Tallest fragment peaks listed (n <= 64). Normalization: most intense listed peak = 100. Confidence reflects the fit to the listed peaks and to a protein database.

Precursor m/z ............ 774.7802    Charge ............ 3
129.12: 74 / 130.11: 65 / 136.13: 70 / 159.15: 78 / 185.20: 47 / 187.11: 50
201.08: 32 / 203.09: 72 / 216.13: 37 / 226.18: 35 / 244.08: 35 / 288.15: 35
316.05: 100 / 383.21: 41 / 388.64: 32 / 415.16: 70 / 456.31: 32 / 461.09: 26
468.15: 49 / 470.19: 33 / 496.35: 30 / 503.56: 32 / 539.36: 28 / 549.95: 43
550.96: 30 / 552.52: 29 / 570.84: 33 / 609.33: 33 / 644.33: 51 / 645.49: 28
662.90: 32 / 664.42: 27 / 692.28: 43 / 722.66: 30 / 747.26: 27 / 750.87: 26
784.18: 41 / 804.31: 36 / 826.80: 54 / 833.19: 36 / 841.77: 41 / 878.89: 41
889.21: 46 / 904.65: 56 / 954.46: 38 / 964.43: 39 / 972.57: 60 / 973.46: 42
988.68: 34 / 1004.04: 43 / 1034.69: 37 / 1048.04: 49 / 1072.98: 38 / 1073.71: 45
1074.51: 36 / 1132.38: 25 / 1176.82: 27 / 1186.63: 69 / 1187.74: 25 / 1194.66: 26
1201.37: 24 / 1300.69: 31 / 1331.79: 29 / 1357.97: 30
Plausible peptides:
1. WEVIIGSTHILTPAIFLNGLK (prob. 99%)
Chemical formula: C111H176N26O28
Precursor mass error: +1.7 ppm
Explained intensity: 31%
Bonds covered: 7 of 20
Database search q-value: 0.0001
Source protein: Syntaxin-binding protein 2 (LOC108711655, A0A1L8H2E8)
Matched peaks: 216.13 -> y4 2+, 972.57 -> y9, 1073.71 -> y10 +T, 1186.63 -> y11 +L, 841.77 -> y16 2+, 316.05 -> b2 +WE, 415.16 -> b3 +V, 129.12 -> y1-H2O, 750.87 -> b14-H2O 2+, 288.15 -> a2, 954.46 -> y18 2+ or y9-H2O, 1004.04 -> y19 2+ or b18 2+, 159.15 -> imm W, 973.46 -> y9 isotope, 1074.51 -> y10 isotope, 1187.74 -> y11 isotope

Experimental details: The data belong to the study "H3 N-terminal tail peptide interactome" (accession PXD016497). Species of origin: Xenopus laevis. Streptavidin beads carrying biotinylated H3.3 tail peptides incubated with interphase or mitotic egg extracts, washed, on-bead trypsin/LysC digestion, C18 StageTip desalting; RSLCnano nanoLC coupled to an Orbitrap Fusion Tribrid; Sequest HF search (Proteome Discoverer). Experimental condition: material: egg extract; extract: biotinylated H3.3 N-terminal tail peptide pull-down, streptavidin beads. The peptides come from proteins digested with trypsin. Fragment ions were generated by HCD. Low-resolution MS/MS; allow 0.5 m/z on fragment masses.